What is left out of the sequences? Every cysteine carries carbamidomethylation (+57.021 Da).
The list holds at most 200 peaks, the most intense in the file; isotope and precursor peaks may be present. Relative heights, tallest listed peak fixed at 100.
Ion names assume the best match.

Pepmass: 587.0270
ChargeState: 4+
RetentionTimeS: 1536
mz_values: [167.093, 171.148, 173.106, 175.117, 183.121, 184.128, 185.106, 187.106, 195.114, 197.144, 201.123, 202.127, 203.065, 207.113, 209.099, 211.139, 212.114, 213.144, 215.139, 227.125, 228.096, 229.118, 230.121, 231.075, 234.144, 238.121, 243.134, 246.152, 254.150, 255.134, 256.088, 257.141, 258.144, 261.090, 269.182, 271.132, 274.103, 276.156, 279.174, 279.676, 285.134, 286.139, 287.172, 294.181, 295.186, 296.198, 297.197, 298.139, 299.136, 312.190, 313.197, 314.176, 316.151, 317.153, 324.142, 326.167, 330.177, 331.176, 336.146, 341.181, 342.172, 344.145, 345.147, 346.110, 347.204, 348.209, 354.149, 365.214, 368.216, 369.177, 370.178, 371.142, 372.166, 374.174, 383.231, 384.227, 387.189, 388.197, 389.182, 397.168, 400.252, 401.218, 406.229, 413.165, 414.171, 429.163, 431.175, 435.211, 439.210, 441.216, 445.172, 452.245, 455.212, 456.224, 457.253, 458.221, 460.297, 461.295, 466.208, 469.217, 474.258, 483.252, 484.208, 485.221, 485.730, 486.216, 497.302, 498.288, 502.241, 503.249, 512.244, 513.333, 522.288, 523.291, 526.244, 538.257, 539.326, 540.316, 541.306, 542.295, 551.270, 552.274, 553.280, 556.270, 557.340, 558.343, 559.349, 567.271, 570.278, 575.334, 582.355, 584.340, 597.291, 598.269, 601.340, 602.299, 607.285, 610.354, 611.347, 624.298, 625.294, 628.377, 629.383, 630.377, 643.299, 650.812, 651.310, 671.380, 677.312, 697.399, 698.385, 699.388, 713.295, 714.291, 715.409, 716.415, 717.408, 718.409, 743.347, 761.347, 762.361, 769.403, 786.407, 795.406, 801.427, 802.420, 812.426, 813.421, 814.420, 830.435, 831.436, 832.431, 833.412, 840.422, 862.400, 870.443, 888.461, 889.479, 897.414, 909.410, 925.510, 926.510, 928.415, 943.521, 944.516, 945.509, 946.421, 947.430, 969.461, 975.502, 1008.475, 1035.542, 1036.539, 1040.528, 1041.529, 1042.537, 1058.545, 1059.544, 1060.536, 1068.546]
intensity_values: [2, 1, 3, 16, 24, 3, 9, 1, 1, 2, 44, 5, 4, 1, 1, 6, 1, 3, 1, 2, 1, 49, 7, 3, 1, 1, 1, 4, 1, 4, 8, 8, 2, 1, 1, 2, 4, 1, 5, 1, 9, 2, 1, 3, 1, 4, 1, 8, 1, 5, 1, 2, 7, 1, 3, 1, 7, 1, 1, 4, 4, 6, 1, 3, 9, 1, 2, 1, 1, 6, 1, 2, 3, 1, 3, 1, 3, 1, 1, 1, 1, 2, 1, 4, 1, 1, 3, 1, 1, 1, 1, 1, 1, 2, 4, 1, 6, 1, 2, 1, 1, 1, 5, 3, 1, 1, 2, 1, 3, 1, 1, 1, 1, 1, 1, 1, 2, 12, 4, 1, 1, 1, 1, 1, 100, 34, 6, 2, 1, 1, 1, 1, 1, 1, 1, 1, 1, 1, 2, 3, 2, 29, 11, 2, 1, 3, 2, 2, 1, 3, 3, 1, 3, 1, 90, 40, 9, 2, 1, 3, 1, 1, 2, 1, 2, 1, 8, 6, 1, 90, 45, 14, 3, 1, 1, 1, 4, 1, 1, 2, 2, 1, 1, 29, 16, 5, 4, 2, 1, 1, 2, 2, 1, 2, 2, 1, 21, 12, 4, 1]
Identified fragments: 276.156: y2; 567.271: y4; 624.298: y5; 761.347: y6; 969.461: y8; 485.221: y8^2; 650.812: y11^2; 389.182: b3; 601.340: b5; 946.421: b8; 258.144: y2-H2O; 387.189: y3-NH3; 607.285: y5-NH3; 743.347: y6-H2O; 372.166: b3-NH3; 928.415: b8-H2O; 651.310: y11^2 13C; 947.430: b8 13C
Likeliest peptide: KMEIVDDDVPSFHAHGYQEK
Match probability: 90%
Mods: none
Molecular formula: C103H153N27O34S
Theoretical neutral mass: 2344.0794 Da
Error: -0.2 ppm
Matched intensity: 3%
Precursor neutral mass: 2344.079 Da
Probable co-eluting peptide: LDIDSAPITAR (2+), giving 229.118: b2; 347.204: y3; 557.340: y5; 628.377: y6; 715.409: y7; 830.435: y8; 943.521: y9; 1058.545: y10

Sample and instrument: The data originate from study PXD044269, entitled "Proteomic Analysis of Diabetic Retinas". This sample is of Mus musculus origin. The sample: strain: C57BL/6J; material: retina; extract: global proteome (no glycan enrichment). Protease used: trypsin. Acquisition was done on LTQ Orbitrap Velos.